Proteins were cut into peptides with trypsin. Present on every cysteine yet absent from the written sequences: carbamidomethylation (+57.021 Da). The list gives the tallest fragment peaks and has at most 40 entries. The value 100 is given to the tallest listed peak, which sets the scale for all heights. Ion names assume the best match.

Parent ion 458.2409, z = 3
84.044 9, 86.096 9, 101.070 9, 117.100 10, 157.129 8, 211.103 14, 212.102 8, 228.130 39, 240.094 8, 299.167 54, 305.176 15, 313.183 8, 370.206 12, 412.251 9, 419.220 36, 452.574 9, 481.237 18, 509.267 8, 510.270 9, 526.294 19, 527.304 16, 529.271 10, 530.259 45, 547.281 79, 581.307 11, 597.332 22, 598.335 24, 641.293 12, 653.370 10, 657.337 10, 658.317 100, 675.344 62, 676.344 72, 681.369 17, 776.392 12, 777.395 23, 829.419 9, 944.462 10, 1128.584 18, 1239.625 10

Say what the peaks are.
84.044 (imm Q-NH3); 86.096 (imm L/I); 101.070 (imm Q); 211.103 (b2-NH3); 228.130 (b2); 299.167 (b3); 305.176 (y3); 313.183 (int QAL); 370.206 (int ALNA); 412.251 (b4); 419.220 (y4); 452.574 (p-NH3^3); 481.237 (y9^2); 509.267 (b5-NH3); 526.294 (b5); 529.271 (y5-H2O); 530.259 (y5-NH3); 547.281 (y5); 597.332 (b6); 657.337 (y6-H2O); 658.317 (y6-NH3); 675.344 (y6); 681.369 (b7-NH3); 776.392 (y7); 829.419 (y8-H2O); 944.462 (y9-NH3); 1128.584 (y11-NH3)

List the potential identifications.
1. VQALNATQQNSAK: 0.99

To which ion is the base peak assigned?
The annotation at m/z 658.317 is y6-NH3, which stands for the last 6 residues (QQNSAK), charge 1+ after loss of ammonia.

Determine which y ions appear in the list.
y3, y4, y5, y6, y7 and y9.

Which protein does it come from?
Disulfide isomerase/thiol-disulfide oxidase (HPATCC43504_01515, A0AAD1DFH8, Helicobacter pylori), residues 111 to 123; the same sequence is also encoded elsewhere (other genes: 2).